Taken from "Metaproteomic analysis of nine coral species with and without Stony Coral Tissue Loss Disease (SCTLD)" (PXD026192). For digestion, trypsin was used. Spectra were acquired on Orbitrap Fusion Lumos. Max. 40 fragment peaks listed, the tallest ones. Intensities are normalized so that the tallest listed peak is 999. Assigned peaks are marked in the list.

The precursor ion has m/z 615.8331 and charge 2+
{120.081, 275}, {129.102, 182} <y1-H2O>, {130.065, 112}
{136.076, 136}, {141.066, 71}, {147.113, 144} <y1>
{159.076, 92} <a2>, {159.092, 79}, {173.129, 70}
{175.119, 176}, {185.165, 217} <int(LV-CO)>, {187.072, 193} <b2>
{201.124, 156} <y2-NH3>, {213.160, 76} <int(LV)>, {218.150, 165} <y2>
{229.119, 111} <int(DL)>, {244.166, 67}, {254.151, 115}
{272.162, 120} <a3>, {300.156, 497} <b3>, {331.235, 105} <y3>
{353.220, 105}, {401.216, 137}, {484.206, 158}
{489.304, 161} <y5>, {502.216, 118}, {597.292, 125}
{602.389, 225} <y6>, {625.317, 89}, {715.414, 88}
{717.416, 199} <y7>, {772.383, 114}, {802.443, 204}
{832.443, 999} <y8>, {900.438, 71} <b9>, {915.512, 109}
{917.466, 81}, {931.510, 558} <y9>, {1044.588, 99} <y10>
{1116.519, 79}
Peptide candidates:
* ADLVN(deam)N(deam)LGTIAK - 99%
Elemental formula: C53H91N13O20
Monoisotopic mass: 1229.6503 Da
Share of listed intensity explained: 64%
Bond coverage: 9 of 11
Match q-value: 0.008
Observed mass: 1229.652 Da